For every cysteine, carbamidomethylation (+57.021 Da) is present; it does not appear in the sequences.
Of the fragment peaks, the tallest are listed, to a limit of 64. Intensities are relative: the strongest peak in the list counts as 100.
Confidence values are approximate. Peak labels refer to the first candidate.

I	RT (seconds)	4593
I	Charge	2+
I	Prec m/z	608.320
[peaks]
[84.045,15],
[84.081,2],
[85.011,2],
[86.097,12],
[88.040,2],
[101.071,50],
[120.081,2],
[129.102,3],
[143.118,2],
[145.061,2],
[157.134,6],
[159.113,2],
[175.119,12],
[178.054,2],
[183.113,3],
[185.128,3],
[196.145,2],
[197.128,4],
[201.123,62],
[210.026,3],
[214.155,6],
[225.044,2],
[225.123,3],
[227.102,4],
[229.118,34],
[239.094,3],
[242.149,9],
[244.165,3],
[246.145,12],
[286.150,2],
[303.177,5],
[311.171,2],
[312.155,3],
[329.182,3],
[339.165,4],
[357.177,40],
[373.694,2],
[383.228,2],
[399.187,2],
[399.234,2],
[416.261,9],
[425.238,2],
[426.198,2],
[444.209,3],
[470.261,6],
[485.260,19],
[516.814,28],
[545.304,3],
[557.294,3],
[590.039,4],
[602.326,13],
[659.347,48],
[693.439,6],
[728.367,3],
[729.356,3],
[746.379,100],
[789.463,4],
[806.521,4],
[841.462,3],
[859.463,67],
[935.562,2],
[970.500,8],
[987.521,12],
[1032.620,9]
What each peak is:
- 175.12: y1 +R
- 303.18: y2 +Q
- 416.26: y3 +L
- 545.30: y4 +E
- 602.33: y5 +G
- 659.35: y6 +G
- 746.38: y7 +S
- 373.69: y7^2
- 859.46: y8 +L
- 987.52: y9 +Q
- 229.12: b2 +DL
- 357.18: b3 +Q
- 470.26: b4 +L
- 557.29: b5 +S
- 286.15: y2-NH3
- 399.23: y3-NH3
- 728.37: y7-H2O
- 729.36: y7-NH3
- 970.50: y9-NH3
- 485.26: y9-H2O^2
- 339.17: b3-H2O
- 88.04: a1
- 201.12: a2
- 329.18: a3
- 145.06: SG internal
- 214.16: LQ-CO internal
- 242.15: LQ internal
- 84.05: imm E-H2O
- 86.10: imm L/I
- 101.07: imm Q
Best match: DLQLSGGELQR (near certain)
Modified residues: none | Molecular formula: C50H86N16O19 | Calculated monoisotopic mass: 1214.6255 Da | Share of listed intensity explained: 80% | Protein: Probable ATP-binding component of ABC transporter (PA4223, Q9HWG6) | Residues: 462-472

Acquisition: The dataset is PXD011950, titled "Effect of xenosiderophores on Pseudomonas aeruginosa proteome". The sample originates from Pseudomonas aeruginosa PAO1. Conditions of this sample: strain: PAO1; material: cell lysate; medium: iron-starvation medium. Peptides were generated by digestion with trypsin. Data acquired on Q Exactive.